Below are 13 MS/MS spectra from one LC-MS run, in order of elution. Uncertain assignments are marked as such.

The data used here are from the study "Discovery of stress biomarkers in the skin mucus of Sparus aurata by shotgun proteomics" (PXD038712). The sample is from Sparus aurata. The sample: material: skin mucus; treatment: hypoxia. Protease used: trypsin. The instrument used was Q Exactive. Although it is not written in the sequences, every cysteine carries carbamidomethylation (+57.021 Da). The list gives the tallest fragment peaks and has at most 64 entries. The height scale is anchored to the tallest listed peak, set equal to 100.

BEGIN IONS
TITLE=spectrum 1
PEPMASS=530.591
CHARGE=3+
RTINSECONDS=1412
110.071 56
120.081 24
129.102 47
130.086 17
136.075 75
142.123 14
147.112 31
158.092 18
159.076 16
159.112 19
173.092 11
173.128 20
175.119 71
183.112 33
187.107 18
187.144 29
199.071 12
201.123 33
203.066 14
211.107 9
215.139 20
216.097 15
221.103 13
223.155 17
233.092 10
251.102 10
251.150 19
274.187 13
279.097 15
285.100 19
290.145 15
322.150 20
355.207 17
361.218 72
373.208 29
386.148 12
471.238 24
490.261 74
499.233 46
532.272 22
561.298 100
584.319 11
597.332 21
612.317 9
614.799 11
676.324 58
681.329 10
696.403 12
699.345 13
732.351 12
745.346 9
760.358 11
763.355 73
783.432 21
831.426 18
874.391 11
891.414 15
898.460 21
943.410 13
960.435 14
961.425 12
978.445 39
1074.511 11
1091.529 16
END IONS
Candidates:
1) LTM(ox)HISQSDAESVR, probability 0.99
Mods: oxidation on M3
Protein's organism: Sparus aurata
Annotation: 110.071 is imm. H, 158.092 is y1-NH3, 159.112 is int SV-CO, 173.128 is int IS-CO, 175.119 is y1, 183.112 is int IS-H2O, 187.107 is int SV, 187.144 is a2, 201.123 is int IS, 203.066 is int SD, 215.139 is b2, 216.097 is int SQ, 223.155 is int HI-CO, 251.150 is int HI, 274.187 is y2, 285.100 is int M(ox)H, 361.218 is y3, 386.148 is int TM(ox)H, 471.238 is a4, 490.261 is y4, 499.233 is b4, 561.298 is y5, 584.319 is a5, 612.317 is b5, 614.799 is y11++, 676.324 is y6, 699.345 is b6, 745.346 is y7-H2O, 763.355 is y7, 874.391 is y8-NH3, 891.414 is y8, 960.435 is y9-H2O, 961.425 is y9-NH3, 978.445 is y9, 1074.511 is y10-NH3, 1091.529 is y10

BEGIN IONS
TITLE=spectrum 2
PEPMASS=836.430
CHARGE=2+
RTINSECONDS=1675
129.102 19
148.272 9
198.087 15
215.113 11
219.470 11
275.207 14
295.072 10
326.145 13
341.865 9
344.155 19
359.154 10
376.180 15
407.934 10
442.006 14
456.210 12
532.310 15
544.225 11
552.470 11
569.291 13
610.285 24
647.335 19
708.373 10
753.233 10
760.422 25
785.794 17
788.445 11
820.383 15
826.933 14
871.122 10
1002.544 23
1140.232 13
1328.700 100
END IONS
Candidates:
1) NTQPTQEIIDQEKK, probability 0.90
Mods: none
Protein's organism: Sparus aurata
Annotation: 129.102 is y1-H2O, 198.087 is b2-H2O, 275.207 is y2, 326.145 is b3-H2O, 344.155 is b3, 359.154 is int TQE, 456.210 is int PTQE, 532.310 is y4, 569.291 is int PTQEI, 647.335 is y5, 760.422 is y6, 1002.544 is y8, 1328.700 is y11

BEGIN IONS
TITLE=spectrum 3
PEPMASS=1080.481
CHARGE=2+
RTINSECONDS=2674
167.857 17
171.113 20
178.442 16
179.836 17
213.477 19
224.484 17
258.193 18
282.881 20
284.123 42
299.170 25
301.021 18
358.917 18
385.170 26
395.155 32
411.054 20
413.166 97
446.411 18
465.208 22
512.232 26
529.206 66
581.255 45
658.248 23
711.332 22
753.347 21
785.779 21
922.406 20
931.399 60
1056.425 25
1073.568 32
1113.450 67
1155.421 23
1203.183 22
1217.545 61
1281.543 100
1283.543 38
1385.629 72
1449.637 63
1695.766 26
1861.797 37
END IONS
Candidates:
1) VAQPADEPAPAGPVSDEPM(ox)EH, probability 0.90
Mods: oxidation on M19
Protein's organism: Sparus aurata
Annotation: 171.113 is b2, 284.123 is int PAD, 299.170 is b3, 413.166 is int PADE, 465.208 is y4-CH4SO, 529.206 is y4, 581.255 is int PADEPA, 658.248 is y5, 711.332 is b7, 922.406 is y18-H2O++, 931.399 is y18++, 1056.425 is y9, 1113.450 is y10, 1217.545 is y12-CH4SO, 1281.543 is y12, 1385.629 is y14-CH4SO, 1449.637 is y14, 1861.797 is y18

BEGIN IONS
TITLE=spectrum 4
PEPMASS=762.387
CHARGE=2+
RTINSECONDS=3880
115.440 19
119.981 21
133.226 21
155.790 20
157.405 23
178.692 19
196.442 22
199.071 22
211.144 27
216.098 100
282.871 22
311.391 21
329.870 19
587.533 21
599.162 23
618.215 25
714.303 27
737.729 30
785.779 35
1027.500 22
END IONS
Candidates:
1) NTAPLVITDVNHET, probability 0.60
Annotation: 199.071 is b2-NH3, 216.098 is b2, 714.303 is y6, 1027.500 is y9

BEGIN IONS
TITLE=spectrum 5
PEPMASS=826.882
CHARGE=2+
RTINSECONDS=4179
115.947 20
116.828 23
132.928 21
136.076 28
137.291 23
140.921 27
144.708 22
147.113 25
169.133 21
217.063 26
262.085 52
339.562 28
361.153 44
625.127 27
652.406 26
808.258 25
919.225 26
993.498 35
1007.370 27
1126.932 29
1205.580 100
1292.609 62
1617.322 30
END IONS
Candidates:
1) M(ox)NVSPDVNYEELAR, probability 0.90
Mods: oxidation on M1
Protein's organism: Sparus aurata
Annotation: 136.076 is imm. Y, 262.085 is b2, 361.153 is b3, 993.498 is y8, 1205.580 is y10, 1292.609 is y11

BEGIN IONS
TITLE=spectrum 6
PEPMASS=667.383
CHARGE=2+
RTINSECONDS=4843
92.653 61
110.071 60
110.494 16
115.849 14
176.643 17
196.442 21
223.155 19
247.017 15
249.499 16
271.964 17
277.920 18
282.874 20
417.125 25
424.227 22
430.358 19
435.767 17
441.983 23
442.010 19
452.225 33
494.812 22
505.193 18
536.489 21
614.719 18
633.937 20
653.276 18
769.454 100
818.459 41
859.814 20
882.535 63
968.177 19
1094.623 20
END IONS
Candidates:
1) SNIHLGPDVLLR, probability 0.60
Annotation: 110.071 is imm. H, 424.227 is a4, 452.225 is b4, 769.454 is y7, 882.535 is y8

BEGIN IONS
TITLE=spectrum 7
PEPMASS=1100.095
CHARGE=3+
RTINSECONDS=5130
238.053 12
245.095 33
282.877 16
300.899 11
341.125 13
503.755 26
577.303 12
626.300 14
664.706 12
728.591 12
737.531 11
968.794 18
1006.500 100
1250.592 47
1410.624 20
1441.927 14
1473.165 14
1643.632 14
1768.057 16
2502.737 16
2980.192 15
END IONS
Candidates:
1) TDGCCSTQSCECNTNLCPM(ox)PPTCSLGFK, probability 0.60
Annotation: 245.095 is int PM(ox), 503.755 is y9++, 1006.500 is y9, 1250.592 is y11, 1410.624 is y12

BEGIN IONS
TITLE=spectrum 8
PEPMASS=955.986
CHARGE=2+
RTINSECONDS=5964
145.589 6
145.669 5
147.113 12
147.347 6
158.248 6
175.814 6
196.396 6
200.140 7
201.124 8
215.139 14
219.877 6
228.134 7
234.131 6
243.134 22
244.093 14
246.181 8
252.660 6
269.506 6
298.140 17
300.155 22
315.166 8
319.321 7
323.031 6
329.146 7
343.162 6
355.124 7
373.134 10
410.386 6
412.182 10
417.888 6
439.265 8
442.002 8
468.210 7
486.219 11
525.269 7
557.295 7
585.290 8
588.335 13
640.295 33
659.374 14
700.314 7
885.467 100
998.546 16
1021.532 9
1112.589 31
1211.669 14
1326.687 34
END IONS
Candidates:
1) LEGADVDVNLPEANIDVK, probability 0.99
Mods: none
Protein's organism: Sparus aurata
Annotation: 147.113 is y1, 200.140 is int NL-CO, 215.139 is a2, 228.134 is int NL, 243.134 is b2, 244.093 is int GAD, 246.181 is y2, 298.140 is int PEA, 300.155 is b3, 329.146 is int DVN, 343.162 is int NID, 373.134 is int EGAD, 412.182 is int PEAN, 468.210 is b5-H2O, 486.219 is b5, 525.269 is int PEANI, 557.295 is a6, 585.290 is b6, 588.335 is y5, 640.295 is int PEANID, 659.374 is y6, 700.314 is b7, 885.467 is y8, 998.546 is y9, 1112.589 is y10, 1211.669 is y11, 1326.687 is y12

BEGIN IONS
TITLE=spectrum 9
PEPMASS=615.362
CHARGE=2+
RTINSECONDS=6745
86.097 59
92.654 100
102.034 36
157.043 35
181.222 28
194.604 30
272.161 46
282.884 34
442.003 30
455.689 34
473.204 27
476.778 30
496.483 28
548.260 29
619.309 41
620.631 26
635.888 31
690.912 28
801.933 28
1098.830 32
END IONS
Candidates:
1) TGLILLPIM(ox)DK, probability 0.60
Annotation: 86.097 is imm. L/I, 272.161 is b3, 619.309 is y5

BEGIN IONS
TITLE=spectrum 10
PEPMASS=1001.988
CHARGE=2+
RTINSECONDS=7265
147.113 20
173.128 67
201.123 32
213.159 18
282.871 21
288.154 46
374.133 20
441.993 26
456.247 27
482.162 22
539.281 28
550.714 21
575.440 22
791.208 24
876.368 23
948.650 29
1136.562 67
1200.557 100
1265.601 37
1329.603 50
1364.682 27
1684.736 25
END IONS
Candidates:
1) SISSSLVEPEFVM(ox)TDFAK, probability 0.90
Mods: oxidation on M13
Protein's organism: Sparus aurata
Annotation: 147.113 is y1, 173.128 is a2, 201.123 is b2, 213.159 is int LV, 288.154 is b3, 1136.562 is y10-CH4SO, 1200.557 is y10, 1265.601 is y11-CH4SO, 1329.603 is y11

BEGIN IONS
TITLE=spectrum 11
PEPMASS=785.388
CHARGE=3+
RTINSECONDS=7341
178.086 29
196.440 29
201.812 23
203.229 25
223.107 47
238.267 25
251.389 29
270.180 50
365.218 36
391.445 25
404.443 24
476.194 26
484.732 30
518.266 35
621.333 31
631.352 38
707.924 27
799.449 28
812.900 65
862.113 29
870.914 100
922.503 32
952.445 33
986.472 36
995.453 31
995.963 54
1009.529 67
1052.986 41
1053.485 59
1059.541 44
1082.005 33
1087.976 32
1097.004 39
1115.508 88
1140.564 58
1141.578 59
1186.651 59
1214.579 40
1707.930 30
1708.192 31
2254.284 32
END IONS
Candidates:
1) QRFPLGGDDEVMSSTLQQFAK, probability 0.90
Mods: none
Protein's organism: Sparus aurata
Annotation: 365.218 is y3, 484.732 is b9-H2O++, 621.333 is y5, 922.503 is y8, 986.472 is b9, 995.453 is b18++, 995.963 is b18++ M+1, 1009.529 is y9, 1115.508 is b10, 1140.564 is y10, 1214.579 is b11

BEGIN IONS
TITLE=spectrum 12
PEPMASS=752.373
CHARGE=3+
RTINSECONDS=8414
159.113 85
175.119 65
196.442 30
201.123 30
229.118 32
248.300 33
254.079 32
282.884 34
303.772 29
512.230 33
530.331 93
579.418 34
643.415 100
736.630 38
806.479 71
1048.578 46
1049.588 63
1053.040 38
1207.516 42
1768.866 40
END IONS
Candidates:
1) SVEECVFDLQNQYILLER, probability 0.90
Mods: only the fixed ones
Protein's organism: Sparus aurata
Annotation: 159.113 is a2, 175.119 is y1, 201.123 is int VE-CO, 229.118 is int VE, 530.331 is y4, 643.415 is y5, 806.479 is y6, 1048.578 is y8

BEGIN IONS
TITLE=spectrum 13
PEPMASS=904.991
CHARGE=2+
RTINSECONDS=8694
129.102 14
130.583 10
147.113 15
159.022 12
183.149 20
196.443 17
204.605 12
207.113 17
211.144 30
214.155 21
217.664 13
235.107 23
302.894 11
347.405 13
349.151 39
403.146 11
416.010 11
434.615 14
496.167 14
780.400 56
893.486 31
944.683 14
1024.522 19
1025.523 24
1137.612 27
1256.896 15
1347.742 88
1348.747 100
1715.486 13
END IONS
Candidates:
1) SFNLPLLMLGGGGYTIR, probability 0.90
Mods: none
Annotation: 183.149 is int LP-CO, 207.113 is a2, 211.144 is int LP, 235.107 is b2, 349.151 is b3, 780.400 is y8, 893.486 is y9, 1024.522 is y10, 1025.523 is y10 M+1, 1137.612 is y11, 1347.742 is y13, 1348.747 is y13 M+1